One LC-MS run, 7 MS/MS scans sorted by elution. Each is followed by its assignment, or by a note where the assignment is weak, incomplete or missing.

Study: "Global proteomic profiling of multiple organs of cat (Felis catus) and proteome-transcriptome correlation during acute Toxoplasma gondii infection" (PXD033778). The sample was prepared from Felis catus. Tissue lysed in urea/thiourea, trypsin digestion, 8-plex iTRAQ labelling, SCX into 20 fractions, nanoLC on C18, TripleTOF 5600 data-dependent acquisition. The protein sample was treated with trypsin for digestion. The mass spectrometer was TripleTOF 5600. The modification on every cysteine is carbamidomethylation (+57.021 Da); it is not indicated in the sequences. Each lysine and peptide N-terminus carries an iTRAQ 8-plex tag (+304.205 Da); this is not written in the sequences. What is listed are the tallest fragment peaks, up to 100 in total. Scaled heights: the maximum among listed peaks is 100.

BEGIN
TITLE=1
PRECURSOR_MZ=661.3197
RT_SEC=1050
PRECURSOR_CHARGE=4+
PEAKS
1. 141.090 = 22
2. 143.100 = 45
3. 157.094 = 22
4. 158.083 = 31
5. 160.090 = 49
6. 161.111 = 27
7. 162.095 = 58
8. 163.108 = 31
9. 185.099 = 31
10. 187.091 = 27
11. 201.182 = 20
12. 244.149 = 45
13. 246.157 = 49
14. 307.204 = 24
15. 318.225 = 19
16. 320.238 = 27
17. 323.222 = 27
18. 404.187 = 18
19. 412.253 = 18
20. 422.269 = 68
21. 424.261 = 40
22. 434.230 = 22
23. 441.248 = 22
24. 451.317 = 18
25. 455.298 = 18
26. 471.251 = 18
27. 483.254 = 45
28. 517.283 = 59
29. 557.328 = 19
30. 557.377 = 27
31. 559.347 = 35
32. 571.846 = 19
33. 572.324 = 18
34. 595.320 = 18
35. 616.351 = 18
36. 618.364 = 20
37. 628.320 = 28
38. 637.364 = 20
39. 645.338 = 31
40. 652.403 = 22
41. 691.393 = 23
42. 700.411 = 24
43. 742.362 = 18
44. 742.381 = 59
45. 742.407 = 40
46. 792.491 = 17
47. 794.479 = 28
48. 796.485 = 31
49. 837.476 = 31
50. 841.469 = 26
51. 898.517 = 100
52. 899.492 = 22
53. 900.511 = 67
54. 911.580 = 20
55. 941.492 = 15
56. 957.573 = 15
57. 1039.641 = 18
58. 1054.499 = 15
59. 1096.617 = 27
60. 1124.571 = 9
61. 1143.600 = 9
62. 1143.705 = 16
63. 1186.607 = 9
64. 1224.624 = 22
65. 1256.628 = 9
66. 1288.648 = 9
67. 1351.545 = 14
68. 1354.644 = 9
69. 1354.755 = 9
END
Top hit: DDKEEEEDGTGSPQLNDR (low)
Identified fragments:
404.19: y(3)
517.28: y(4)
645.34: y(5)
742.38: y(6)
1054.50: y(16)^2+
1096.62: b(4)

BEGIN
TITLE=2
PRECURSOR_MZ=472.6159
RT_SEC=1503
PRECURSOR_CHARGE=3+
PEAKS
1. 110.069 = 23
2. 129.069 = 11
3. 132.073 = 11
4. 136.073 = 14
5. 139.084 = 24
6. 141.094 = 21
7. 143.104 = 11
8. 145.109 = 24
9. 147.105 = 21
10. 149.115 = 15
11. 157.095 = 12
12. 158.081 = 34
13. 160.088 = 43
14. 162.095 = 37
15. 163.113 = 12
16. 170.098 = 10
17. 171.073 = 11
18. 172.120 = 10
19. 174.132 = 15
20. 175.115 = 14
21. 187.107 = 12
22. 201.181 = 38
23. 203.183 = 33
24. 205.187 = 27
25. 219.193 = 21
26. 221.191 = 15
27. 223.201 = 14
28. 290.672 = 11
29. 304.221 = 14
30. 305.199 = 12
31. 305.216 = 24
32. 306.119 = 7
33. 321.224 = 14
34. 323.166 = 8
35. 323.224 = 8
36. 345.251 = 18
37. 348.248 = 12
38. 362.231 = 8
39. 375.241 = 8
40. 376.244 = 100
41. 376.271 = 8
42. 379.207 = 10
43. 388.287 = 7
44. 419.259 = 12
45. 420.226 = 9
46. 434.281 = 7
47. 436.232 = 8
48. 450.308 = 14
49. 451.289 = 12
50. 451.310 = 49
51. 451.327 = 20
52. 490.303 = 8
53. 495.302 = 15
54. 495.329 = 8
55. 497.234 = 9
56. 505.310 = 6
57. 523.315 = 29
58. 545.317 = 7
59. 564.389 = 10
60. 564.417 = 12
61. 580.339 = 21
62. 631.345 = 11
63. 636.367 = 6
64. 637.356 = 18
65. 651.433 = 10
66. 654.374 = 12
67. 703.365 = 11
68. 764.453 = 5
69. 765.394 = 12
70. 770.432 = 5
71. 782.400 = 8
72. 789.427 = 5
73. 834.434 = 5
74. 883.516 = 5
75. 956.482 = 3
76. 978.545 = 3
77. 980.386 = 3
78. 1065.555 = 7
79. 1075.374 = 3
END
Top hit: AFGGQSLK (moderate)
Identified fragments:
348.25: a(1)
376.24: b(1)
434.28: y(1)-NH3
451.31: y(1)
495.33: a(2)
505.31: b(2)-H2O
523.32: b(2)
564.39: y(2)
580.34: b(3)
637.36: b(4)
651.43: y(3)
834.43: b(6)-H2O

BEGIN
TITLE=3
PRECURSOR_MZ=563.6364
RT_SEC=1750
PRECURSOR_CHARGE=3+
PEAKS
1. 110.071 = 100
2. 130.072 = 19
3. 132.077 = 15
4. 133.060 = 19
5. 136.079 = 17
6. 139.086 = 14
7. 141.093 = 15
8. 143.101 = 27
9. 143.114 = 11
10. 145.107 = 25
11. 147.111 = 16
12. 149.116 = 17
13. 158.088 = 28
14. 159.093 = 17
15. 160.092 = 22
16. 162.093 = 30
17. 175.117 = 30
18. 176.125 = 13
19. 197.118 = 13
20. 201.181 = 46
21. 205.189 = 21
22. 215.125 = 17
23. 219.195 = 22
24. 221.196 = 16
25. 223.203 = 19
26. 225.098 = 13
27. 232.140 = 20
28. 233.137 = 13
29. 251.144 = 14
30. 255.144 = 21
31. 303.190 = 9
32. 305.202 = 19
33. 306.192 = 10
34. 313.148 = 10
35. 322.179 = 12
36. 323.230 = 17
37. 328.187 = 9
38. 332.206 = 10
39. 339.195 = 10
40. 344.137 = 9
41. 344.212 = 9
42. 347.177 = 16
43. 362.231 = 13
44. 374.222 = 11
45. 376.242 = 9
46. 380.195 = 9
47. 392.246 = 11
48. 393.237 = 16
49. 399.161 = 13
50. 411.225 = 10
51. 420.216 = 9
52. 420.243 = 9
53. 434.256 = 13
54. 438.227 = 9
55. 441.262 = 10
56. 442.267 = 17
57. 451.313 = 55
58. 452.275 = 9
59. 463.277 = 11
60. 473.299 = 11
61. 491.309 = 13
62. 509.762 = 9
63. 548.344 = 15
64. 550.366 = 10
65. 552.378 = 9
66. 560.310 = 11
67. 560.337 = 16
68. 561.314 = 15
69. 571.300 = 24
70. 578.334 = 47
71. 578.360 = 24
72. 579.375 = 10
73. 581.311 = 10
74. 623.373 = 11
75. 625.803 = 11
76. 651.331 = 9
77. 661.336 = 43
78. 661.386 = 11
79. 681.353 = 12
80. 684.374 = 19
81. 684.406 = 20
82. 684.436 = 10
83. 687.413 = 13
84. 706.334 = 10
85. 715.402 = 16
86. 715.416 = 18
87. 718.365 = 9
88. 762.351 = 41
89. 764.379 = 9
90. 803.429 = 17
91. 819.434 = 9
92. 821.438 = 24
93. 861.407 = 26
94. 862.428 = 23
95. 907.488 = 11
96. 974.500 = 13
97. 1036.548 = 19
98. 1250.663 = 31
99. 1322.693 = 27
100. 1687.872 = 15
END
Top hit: SVSHLVTWQDGR (high)
PTMs: only the fixed ones | Elemental formula: C67[13C]7H117N22[15N]O22 | Matched intensity: 21% | Bond coverage: 8 of 11 | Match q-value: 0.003 | Species: Felis catus
Identified fragments:
110.07: immonium H
159.09: immonium W
175.12: y(1)
232.14: y(2)
392.25: b(1)
473.30: b(2)-H2O
491.31: b(2)
560.34: b(3)-H2O
578.33: b(3)
715.40: b(4)
762.35: y(6)
861.41: y(7)
974.50: y(8)

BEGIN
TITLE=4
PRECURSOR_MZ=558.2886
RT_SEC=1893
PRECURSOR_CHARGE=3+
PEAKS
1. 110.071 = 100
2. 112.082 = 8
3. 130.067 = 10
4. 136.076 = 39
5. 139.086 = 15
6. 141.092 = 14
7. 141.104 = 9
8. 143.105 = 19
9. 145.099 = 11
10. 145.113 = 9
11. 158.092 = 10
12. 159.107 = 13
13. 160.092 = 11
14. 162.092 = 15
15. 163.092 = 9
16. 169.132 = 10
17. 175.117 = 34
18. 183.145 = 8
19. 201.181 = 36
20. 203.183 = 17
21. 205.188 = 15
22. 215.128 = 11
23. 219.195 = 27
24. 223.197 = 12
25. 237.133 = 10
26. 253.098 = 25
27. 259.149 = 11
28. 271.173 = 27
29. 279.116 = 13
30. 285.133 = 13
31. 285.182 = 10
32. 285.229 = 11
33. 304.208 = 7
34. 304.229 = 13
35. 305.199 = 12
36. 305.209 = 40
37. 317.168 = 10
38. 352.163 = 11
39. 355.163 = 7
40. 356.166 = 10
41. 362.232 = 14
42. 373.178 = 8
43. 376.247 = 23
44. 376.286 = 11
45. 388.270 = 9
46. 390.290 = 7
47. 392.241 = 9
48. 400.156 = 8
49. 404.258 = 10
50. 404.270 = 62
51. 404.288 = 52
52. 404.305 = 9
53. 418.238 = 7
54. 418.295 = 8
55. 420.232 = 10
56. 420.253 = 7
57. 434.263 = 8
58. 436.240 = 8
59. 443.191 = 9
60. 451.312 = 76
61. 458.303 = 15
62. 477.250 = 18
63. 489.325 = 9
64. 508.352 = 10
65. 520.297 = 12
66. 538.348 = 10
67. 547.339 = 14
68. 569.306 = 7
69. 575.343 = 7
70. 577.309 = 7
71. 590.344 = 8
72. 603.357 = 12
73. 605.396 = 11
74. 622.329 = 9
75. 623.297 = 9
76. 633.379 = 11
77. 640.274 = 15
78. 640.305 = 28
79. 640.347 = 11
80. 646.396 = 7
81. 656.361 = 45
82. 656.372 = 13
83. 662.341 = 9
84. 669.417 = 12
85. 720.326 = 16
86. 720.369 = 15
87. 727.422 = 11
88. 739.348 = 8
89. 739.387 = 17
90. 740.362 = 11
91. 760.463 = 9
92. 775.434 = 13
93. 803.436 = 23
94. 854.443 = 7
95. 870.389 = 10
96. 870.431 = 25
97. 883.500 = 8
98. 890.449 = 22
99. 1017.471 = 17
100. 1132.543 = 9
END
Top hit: VHDFMVYSNTR (high)
PTMs: only the fixed ones | Elemental formula: C67[13C]7H113N20[15N]O21S | Matched intensity: 27% | Bond coverage: 8 of 10 | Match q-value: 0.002 | Species: Felis catus
Identified fragments:
110.07: immonium H
136.08: immonium Y
158.09: y(1)-NH3
175.12: y(1)
271.17: b(2)^2+
373.18: y(3)-NH3
376.29: a(1)
404.29: b(1)
477.25: y(4)
640.31: y(5)
656.37: b(3)
739.39: y(6)
803.44: b(4)
870.43: y(7)
1017.47: y(8)

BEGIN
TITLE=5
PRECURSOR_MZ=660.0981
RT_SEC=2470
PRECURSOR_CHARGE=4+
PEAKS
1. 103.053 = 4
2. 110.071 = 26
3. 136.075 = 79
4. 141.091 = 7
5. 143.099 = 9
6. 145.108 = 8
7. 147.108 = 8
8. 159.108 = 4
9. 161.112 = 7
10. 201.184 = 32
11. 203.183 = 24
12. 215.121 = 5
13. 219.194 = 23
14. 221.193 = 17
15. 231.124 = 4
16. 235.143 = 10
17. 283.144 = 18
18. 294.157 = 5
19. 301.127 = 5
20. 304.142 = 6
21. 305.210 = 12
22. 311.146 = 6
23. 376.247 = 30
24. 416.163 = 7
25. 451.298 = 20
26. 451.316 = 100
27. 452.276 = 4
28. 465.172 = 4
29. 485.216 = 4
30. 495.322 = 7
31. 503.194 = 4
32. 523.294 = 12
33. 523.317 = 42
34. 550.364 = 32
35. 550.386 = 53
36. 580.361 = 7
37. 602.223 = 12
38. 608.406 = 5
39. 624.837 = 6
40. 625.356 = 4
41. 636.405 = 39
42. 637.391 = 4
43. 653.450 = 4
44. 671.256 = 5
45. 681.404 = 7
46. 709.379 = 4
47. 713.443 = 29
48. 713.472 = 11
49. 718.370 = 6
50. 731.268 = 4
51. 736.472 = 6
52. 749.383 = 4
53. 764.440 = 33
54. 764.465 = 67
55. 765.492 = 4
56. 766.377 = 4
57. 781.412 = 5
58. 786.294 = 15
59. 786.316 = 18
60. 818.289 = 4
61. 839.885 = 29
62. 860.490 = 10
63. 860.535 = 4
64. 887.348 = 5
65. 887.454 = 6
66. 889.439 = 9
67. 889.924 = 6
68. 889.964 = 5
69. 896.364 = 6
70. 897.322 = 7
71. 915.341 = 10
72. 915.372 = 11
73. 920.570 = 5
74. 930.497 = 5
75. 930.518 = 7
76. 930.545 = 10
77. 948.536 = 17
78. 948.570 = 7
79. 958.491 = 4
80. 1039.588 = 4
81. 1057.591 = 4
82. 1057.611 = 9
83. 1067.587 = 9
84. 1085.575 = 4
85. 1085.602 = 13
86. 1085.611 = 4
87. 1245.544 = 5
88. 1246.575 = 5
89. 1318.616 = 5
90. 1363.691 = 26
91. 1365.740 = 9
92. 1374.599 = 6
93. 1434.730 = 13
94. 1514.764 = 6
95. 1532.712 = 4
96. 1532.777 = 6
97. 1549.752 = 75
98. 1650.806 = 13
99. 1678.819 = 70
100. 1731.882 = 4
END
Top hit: unidentified

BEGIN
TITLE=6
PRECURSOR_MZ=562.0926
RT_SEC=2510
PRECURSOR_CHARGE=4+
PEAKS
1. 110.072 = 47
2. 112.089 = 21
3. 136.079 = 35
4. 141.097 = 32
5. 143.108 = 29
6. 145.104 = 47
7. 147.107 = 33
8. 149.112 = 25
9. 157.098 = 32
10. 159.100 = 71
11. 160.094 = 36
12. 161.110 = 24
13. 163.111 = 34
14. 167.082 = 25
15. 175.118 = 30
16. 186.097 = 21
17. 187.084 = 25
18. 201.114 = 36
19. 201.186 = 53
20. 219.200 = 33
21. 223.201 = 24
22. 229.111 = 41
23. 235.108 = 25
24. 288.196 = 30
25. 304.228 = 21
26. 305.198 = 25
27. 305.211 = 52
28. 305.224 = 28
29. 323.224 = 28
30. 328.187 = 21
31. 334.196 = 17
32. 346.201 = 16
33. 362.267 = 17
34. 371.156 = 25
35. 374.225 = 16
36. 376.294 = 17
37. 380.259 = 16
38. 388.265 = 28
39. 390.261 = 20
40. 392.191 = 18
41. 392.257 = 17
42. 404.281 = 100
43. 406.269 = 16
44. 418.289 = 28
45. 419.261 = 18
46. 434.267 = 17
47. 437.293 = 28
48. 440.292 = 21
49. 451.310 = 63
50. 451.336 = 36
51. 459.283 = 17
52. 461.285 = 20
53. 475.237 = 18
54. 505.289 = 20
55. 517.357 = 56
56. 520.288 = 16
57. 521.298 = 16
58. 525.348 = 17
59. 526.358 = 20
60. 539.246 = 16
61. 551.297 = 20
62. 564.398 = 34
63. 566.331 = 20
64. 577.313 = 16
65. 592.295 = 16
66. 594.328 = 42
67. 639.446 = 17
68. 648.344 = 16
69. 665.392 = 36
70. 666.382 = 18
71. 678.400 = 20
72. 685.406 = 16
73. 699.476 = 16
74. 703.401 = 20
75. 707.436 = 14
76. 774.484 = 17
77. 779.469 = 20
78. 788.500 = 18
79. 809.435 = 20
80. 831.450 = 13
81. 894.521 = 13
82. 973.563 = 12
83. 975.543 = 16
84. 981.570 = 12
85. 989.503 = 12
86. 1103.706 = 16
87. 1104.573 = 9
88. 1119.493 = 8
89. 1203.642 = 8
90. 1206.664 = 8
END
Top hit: no peptide assigned

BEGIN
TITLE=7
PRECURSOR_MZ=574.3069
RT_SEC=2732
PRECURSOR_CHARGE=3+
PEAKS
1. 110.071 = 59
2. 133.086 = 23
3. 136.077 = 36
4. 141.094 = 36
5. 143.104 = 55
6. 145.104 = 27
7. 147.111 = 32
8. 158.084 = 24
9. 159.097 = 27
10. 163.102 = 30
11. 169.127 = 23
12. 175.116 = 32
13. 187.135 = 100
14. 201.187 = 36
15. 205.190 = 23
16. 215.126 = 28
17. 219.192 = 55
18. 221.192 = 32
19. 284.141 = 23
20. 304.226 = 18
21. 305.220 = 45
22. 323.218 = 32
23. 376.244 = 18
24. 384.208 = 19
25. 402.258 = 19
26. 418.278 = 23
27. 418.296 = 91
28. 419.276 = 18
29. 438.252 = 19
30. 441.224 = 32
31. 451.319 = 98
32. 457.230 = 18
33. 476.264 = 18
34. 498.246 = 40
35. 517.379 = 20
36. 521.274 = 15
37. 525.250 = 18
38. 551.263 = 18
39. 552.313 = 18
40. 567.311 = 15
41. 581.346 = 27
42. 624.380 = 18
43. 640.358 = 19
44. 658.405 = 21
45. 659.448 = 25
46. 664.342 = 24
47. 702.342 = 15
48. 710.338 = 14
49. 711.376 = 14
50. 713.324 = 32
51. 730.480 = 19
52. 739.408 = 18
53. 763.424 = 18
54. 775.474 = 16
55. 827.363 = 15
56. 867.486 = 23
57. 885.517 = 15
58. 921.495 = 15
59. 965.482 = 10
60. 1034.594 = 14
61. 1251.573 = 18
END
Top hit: IIQAFMSQGEHR (moderate)
Identified fragments:
110.07: immonium H
175.12: y(1)
418.30: b(1)
441.22: y(3)
498.25: y(4)
659.45: b(3)
713.32: y(6)
730.48: b(4)
827.36: y(7)-NH3